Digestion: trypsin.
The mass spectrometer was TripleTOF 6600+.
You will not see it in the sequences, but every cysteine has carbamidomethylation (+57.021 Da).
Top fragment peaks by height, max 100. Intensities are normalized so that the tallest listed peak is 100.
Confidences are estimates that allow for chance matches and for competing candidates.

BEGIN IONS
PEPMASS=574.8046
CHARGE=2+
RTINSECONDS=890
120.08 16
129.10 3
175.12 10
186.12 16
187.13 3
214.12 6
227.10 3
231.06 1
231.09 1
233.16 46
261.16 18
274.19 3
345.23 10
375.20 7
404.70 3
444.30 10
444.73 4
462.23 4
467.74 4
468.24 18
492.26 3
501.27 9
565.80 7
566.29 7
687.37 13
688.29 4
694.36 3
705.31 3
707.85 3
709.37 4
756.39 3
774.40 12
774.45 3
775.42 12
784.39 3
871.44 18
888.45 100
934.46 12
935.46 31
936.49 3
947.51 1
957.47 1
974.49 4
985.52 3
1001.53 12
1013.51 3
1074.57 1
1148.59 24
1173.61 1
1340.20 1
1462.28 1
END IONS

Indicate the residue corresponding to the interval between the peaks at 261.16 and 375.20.
Subtraction gives 114.04, which matches the residue mass of asparagine (N) (114.04).

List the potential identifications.
FLNSNEVAVR
Estimated probability: 0.99

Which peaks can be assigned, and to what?
120.08 imm F, 175.12 y1, 233.16 a2, 261.16 b2, 274.19 y2, 375.20 b3, 444.30 y4, 444.73 y8²⁺, 462.23 b4, 492.26 y9-H2O²⁺, 501.27 y9²⁺, 565.80 precursor-H2O²⁺, 566.29 precursor-NH3²⁺, 687.37 y6, 688.29 b6-NH3, 705.31 b6, 756.39 y7-H2O, 774.40 y7, 871.44 y8-NH3, 888.45 y8, 957.47 b9-NH3, 974.49 b9, 1001.53 y9, 1148.59 precursor

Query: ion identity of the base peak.
Peak at m/z 888.45, assigned y8: the last 8 residues (NSNEVAVR), charge 1+.

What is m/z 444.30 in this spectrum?
m/z 444.30: y4, the last 4 residues (VAVR), charge 1+.

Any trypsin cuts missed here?
No missed cleavages.

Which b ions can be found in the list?
b2, b3, b4, b6 and b9.